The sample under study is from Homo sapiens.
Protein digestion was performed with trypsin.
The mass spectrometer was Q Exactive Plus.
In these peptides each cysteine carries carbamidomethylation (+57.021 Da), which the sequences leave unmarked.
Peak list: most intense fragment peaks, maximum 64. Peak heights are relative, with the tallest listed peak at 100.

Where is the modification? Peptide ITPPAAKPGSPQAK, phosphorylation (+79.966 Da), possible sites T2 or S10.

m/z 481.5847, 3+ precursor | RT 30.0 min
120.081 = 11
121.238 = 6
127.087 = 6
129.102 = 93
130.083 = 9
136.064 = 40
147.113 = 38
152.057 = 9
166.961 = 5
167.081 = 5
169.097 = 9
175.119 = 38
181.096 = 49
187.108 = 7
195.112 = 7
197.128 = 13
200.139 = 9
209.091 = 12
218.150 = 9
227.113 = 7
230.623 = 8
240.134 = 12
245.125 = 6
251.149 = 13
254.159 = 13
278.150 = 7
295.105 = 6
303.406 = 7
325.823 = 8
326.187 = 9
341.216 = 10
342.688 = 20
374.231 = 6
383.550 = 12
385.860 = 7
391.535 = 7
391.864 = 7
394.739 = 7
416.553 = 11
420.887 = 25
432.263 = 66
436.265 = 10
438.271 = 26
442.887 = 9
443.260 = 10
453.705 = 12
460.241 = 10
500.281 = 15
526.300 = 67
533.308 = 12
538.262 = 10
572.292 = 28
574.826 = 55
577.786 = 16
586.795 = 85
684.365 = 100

The modification is placed on T2, which gives IT[Phospho]PPAAKPGSPQAK. ion(s): y11^2 at 526.300, y12^2 at 574.826 and y7 at 684.365 | fits: T2 | does not fit: S10.

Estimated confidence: almost certain, 98%
Ions assigned: 129.10 -> y1-H2O | 147.11 -> y1 | 197.13 -> b2-H3PO4 | 200.14 -> y2-H2O | 218.15 -> y2 | 240.13 -> internal PAA | 295.11 -> b2 | 342.69 -> y7^2 | 383.55 -> y12^3 | 443.26 -> y4 | 500.28 -> b11-H3PO4^2 | 526.30 -> y11^2 | 533.31 -> b6-H3PO4 | 538.26 -> internal PGSPQA | 574.83 -> y12^2 | 684.37 -> y7